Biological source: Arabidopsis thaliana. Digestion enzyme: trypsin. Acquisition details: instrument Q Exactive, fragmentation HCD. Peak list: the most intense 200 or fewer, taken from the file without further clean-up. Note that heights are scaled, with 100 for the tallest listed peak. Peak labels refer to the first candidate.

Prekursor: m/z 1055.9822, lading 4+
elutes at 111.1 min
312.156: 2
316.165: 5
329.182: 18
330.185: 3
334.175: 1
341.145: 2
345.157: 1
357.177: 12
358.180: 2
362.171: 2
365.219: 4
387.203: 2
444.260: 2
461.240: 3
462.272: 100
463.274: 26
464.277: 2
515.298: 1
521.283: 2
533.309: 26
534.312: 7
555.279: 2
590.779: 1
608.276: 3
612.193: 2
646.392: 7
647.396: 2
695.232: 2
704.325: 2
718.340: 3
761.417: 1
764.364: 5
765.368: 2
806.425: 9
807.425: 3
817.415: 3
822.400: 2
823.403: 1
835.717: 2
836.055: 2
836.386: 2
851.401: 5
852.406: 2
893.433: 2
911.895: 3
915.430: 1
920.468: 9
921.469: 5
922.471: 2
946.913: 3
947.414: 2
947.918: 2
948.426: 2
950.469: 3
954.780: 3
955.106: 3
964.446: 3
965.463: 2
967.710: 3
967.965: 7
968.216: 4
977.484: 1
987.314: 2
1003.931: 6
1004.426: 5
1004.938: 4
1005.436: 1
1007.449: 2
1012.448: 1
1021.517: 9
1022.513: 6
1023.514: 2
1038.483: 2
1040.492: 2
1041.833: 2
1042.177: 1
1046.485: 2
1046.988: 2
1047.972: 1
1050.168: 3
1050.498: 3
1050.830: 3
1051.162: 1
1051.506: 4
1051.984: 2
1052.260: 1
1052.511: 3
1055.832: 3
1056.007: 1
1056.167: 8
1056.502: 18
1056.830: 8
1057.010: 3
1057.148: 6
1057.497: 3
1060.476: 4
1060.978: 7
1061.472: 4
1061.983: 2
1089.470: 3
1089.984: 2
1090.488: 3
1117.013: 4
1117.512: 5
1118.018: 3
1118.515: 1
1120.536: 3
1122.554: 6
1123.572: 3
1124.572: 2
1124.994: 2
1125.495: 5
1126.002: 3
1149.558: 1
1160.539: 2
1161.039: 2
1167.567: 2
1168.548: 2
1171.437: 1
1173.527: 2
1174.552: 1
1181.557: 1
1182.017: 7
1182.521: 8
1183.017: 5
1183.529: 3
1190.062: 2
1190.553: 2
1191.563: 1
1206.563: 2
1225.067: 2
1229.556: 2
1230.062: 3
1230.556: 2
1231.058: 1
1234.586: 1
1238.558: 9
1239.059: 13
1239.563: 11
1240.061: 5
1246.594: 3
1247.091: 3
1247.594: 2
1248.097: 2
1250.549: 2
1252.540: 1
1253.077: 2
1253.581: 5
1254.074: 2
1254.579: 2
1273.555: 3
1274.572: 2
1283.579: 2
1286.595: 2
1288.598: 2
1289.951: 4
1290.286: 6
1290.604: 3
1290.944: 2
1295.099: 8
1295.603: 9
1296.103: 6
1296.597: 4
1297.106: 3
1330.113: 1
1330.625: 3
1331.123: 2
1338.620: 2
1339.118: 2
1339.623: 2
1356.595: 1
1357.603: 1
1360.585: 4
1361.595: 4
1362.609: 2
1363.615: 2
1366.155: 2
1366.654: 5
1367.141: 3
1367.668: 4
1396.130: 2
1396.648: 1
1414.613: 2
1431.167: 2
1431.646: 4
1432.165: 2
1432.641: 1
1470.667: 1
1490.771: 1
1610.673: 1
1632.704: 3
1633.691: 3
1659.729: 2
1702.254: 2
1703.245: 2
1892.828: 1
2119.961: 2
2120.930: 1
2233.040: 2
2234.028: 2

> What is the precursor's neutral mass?
4219.900 Da, from (m/z − 1.00728) × 4.

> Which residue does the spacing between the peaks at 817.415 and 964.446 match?
Gap 147.031: methionine (M) with oxidation, residue mass 147.035.

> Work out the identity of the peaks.
365.219 -> y3+, 462.272 -> y4+, 533.309 -> y5+, 646.392 -> y6+, 806.425 -> y7+, 920.468 -> y8+, 1021.517 -> y9+, 1122.554 -> y10+, 1273.555 -> y11+, 1360.585 -> y12+, 1632.704 -> y15+, 357.177 -> b4+, 555.279 -> b6+, 718.340 -> b7+, 817.415 -> b8+, 964.446 -> b9+, 1120.536 -> b11+, 1234.586 -> b12+, 1089.470 -> b20++, 1124.994 -> b21++, 1182.017 -> b22++, 1238.558 -> b23++, 1295.099 -> b24++, 1338.620 -> b25++, 1431.167 -> b27++, 444.260 -> y4-H2O+, 1414.613 -> y13-NH3+, 1356.595 -> y25-H2O++, 1229.556 -> b23-H2O++, 1286.595 -> b24-NH3++, 1330.113 -> b25-NH3++, 329.182 -> a4+, 316.165 -> internal-APF, 345.157 -> internal-C(+57.02)LA, 362.171 -> internal-PTY, 387.203 -> internal-APFA, 461.240 -> internal-PTYV, 608.276 -> internal-PTYVM(+15.99), 330.185 -> a4+ M+1, 358.180 -> b4+ M+1, 463.274 -> y4+ M+1, 464.277 -> y4+ M+2, 534.312 -> y5+ M+1, 647.396 -> y6+ M+1, 807.425 -> y7+ M+1, 921.469 -> y8+ M+1, 922.471 -> y8+ M+2, 1022.513 -> y9+ M+1, 1023.514 -> y9+ M+2, 1125.495 -> b21++ M+1, 1126.002 -> b21++ M+2, 1182.521 -> b22++ M+1, 1183.017 -> b22++ M+2, 1183.529 -> b22++ M+3, 1230.062 -> b23-H2O++ M+1, 1230.556 -> b23-H2O++ M+2, 1231.058 -> b23-H2O++ M+3, 1239.059 -> b23++ M+1, 1239.563 -> b23++ M+2, 1240.061 -> b23++ M+3, 1295.603 -> b24++ M+1, 1296.103 -> b24++ M+2, 1296.597 -> b24++ M+3, 1330.625 -> b25-NH3++ M+1, 1331.123 -> b25-NH3++ M+2, 1339.118 -> b25++ M+1, 1339.623 -> b25++ M+2, 1361.595 -> y12+ M+1, 1362.609 -> y12+ M+2, 1363.615 -> y12+ M+3

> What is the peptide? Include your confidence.
GADIPTYVM(+15.99)GVNEQDYGHDVANIISNASC(+47.98)TTNC(+57.02)LAPFAK
Reliability: high, 90%
Lower-ranked matches: n/a